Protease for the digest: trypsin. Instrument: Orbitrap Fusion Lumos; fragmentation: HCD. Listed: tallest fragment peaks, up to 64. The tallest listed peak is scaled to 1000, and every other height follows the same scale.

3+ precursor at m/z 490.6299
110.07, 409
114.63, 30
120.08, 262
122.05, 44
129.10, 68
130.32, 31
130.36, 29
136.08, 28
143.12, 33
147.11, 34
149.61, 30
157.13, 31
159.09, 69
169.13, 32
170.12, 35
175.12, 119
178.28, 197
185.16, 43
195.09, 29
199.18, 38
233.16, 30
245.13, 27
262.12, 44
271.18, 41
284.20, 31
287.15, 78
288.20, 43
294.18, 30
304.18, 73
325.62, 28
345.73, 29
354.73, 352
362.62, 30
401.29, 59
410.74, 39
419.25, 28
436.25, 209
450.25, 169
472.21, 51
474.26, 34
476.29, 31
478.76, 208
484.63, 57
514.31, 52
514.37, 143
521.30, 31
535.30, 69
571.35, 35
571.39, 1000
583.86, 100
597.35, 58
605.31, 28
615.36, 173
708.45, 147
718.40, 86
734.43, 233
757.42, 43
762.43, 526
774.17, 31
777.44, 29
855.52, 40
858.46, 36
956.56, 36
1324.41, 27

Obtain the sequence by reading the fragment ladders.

For the precursor at m/z 490.6299 in charge state 3+, the neutral mass is 1468.868 Da.

Series: y; read from: C-terminus; start: water plus a proton (19.018):
y1 175.12: +156.10 = R
y2 288.20: +113.08 = L/I
y3 401.29: +113.09 = L/I
y4 514.37: +113.08 = L/I
y5 571.39: +57.02 = G
y6 708.45: +137.06 = H
y7 855.52: +147.07 = F
y8 956.56: +101.04 = T
Spacing between the final y ion and MH+: 513.32 = an unassigned stretch

Starting from a proton (1.007), the b series reads from the N-terminus:
b2 304.18: +303.17 = possibly F + R
b4 514.31: +210.13 = possibly L/I + P
b5 615.36: +101.05 = T
b6 762.43: +147.07 = F

Result: [gap 303.17][gap 210.13]TFHGLLLR, incomplete where a mass is shown. Each L may be isoleucine.

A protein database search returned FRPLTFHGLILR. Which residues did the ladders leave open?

Gap 303.17 -> FR (303.170)
Gap 210.13 -> PL (210.137)
Whole peptide: calculated 1468.867 Da, measured 1468.868.

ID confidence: firm, 99%
Fragment ions: 571.39 -> y5, 762.43 -> b6, 110.07 -> imm H, 354.73 -> y6^2, 120.08 -> imm F, 734.43 -> a6, 478.76 -> b8^2, 615.36 -> b5, 450.25 -> b7^2, 708.45 -> y6, 514.37 -> y4, 175.12 -> y1, 583.86 -> y10^2, 287.15 -> b2-17, 304.18 -> b2, 535.30 -> b9^2, 401.29 -> y3, 597.35 -> b5-18, 484.63 -> parent-18^3, 514.31 -> b4, 288.20 -> y2, 271.18 -> y2-17, 855.52 -> y7, 956.56 -> y8, 284.20 -> internal GLI, 195.09 -> internal HG